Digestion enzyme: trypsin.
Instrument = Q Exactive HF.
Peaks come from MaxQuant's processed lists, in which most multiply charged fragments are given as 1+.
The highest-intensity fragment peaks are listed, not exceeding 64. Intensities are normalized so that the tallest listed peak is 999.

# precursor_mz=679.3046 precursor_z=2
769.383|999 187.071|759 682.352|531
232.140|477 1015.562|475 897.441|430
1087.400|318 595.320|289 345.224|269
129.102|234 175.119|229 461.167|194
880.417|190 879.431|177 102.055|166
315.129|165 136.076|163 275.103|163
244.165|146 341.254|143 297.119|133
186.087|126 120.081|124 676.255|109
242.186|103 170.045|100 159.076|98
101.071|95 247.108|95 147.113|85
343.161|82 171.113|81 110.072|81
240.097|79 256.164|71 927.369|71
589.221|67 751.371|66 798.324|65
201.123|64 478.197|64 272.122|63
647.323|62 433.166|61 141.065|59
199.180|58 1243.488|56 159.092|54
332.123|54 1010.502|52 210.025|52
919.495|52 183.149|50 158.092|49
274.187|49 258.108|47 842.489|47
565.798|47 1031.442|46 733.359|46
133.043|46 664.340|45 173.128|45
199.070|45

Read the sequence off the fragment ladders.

Precursor m/z = 679.3046, charge = 2+, neutral mass = 1356.595 Da.

Stepping through the y ions from the C-terminus, beginning from water plus a proton (19.018):
y1 175.119: +156.101 = R
y2 232.140: +57.021 = G
y3 345.224: +113.084 = L/I
y5 595.320: +250.096 = tentatively S + Y, order unknown
y6 682.352: +87.032 = S
y7 769.383: +87.031 = S
y8 897.441: +128.058 = Q
From the last y ion to the whole peptide (MH+): 460.16 = an open gap

b series read N-terminus first; origin at a proton (1.007):
b? 275.103: +274.096 = an open gap
b? 332.123: +57.020 = G
b? 461.167: +129.044 = E
b? 589.221: +128.054 = Q
b? 676.255: +87.034 = S

So far the sequence reads (274.096 Da)GEQSS(250.096 Da)LGR, with masses in place of the unread parts. Leu and Ile weigh the same, so both are written L.

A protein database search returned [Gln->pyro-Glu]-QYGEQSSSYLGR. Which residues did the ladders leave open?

[Gln->pyro-Glu]-QY weighs 274.095, for the gap of 274.096.
SY weighs 250.095, for the gap of 250.096.
Total: 1356.595 Da calculated, 1356.595 Da from the precursor.

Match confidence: 99%
Identified fragments: 101.071 (imm. Q), 102.055 (imm. E), 136.076 (imm. Y), 158.092 (y1-17), 159.076 (internal-GE-28), 171.113 (internal-LG), 175.119 (y1), 187.071 (internal-GE), 232.140 (y2), 240.097 (internal-EQ-18), 247.108 (a2), 258.108 (internal-EQ), 275.103 (b2), 297.119 (internal-GEQ-18), 315.129 (internal-GEQ), 332.123 (b3), 345.224 (y3), 461.167 (b4), 589.221 (b5), 595.320 (y5), 664.340 (y6-18), 676.255 (b6), 682.352 (y6), 751.371 (y7-18), 769.383 (y7), 879.431 (y8-18), 880.417 (y8-17), 897.441 (y8)